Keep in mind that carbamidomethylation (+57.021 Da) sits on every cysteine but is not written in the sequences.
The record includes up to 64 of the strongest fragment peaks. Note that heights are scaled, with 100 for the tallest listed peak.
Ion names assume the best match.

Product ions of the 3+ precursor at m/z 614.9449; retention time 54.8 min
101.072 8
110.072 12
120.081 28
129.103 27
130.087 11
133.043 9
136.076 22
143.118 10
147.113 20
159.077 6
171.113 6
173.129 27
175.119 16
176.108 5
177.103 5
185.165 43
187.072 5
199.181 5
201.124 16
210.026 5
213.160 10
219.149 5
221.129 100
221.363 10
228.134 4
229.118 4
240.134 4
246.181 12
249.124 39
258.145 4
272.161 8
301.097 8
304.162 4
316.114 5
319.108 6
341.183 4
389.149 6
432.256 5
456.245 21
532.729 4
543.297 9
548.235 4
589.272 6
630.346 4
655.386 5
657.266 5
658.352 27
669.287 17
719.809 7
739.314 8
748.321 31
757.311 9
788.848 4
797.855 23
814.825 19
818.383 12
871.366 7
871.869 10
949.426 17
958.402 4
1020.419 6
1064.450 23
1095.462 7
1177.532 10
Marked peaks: 175.119 [y1 +R], 304.162 [y2 +E], 432.256 [y3 +K], 658.352 [y5 +PE], 818.383 [y6 +C], 949.426 [y7 +M], 1064.450 [y8 +D], 532.729 [y8++], 1177.532 [y9 +L], 589.272 [y9++], 669.287 [y10++ +C], 719.809 [y11++ +T], 748.321 [y12++ +G], 797.855 [y13++ +V], 249.124 [b2 +TF], 739.314 [y12-H2O++], 788.848 [y13-H2O++], 221.129 [a2], 159.077 [int GT], 201.124 [int LD-CO], 229.118 [int LD], 240.134 [int EK-H2O], 258.145 [int EK], 301.097 [int GTC-H2O], 319.108 [int GTC], 389.149 [int CLD], 120.081 [imm F], 133.043 [imm C(cam)]
Interpretation: TFVGTCLDMCPEKER
Probability correct: 99%
PTMs: only the fixed ones
Formula: C76H123N21O26S3
Explained intensity: 54%
Organism: Homo sapiens
Residues whose order the peaks leave open: T1-F2, P11-E12

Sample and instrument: Sample organism: Homo sapiens. Experimental condition: material: bladder tissue; method: LC-MS/MS, Q Exactive HF. The protease here was trypsin. The method of fragmentation was HCD.